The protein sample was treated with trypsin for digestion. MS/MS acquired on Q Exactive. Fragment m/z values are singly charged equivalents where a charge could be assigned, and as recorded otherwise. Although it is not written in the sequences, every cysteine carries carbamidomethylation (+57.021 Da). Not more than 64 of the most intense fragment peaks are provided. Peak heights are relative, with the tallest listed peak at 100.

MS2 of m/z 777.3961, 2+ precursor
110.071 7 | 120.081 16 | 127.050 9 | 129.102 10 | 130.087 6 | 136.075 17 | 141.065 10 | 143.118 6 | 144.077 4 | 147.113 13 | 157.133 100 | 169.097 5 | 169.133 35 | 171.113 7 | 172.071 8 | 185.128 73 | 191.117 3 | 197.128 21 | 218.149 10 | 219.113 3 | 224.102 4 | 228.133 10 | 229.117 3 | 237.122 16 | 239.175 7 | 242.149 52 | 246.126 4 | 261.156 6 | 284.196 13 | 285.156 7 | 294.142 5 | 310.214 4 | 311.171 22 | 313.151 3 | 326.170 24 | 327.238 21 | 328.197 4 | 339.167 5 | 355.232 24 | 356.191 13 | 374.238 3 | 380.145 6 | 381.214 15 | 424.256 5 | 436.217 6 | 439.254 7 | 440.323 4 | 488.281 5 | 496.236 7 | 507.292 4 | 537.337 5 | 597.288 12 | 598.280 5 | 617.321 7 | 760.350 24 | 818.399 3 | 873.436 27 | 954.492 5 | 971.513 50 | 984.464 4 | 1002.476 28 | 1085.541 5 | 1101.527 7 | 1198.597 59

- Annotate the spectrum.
  147.11 y1 +K | 218.15 y2 +A | 381.21 y3 +Y | 496.24 y4 +D | 597.29 y5 +T | 760.35 y6 +Y | 873.44 y7 +L | 1002.48 y8 +E | 1198.60 y10 +PV | 185.13 b2 +AL | 242.15 b3 +G | 356.19 b4 +N | 129.10 y1-H2O | 130.09 y1-NH3 | 984.46 y8-H2O | 339.17 b4-NH3 | 436.22 b5-NH3 | 157.13 a2 | 328.20 a4 | 143.12 int. LG-CO | 144.08 int. GN-CO | 169.13 int. PV-CO | 171.11 int. LG | 172.07 int. GN | 197.13 int. PV | 229.12 int. VE | 285.16 int. LGN | 311.17 int. NPV | 326.17 int. PVE | 380.15 int. YTD | 439.25 int. PVEL | 136.08 imm Y

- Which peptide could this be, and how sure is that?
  {"ALGNPVELYTDYAK": 0.99}

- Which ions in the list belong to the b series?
  b2, b3 and b4.

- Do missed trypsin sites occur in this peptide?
  No missed sites.

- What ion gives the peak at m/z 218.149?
  mz=218.149; ion=y2; description=the last 2 residues (AK), charge 1+